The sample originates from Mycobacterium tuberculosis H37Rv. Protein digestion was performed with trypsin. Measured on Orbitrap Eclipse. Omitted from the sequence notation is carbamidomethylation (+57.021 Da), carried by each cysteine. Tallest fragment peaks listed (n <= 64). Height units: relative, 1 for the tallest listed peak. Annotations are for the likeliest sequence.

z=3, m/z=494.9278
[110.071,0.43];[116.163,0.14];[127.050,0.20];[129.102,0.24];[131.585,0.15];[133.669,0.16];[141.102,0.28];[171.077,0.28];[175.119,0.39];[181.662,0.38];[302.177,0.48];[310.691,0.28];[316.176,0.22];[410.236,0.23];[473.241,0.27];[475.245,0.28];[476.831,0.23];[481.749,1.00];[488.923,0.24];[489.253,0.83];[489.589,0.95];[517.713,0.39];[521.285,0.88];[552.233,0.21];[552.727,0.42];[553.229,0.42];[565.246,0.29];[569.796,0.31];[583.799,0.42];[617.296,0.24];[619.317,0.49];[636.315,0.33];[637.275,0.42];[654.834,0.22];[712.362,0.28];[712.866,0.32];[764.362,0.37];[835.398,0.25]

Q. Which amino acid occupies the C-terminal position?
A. Arginine, written R.

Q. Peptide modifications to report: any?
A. No modifications to list.

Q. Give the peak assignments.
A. 175.119 y1 +R, 521.285 y5, 636.315 y6 +D, 764.362 y7 +Q, 835.398 y8 +A, 481.749 b8++, 583.799 b10++ +GF, 619.317 b11++ +A, 654.834 b12++ +A, 316.176 b5-NH3++, 473.241 b8-NH3++, 488.923 precursor-H2O+++, 489.253 precursor-NH3+++, 110.071 imm. H, 489.589 precursor-NH3+++ iso1

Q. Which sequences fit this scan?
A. RRPTHAQDGFAAR (confidence 99%)

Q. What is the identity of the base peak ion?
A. At m/z 481.749: b8++, corresponding to the first 8 residues (RRPTHAQD), charge 2+.

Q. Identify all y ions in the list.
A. y1, y5, y6, y7 and y8.

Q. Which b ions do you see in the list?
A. b8, b10, b11 and b12.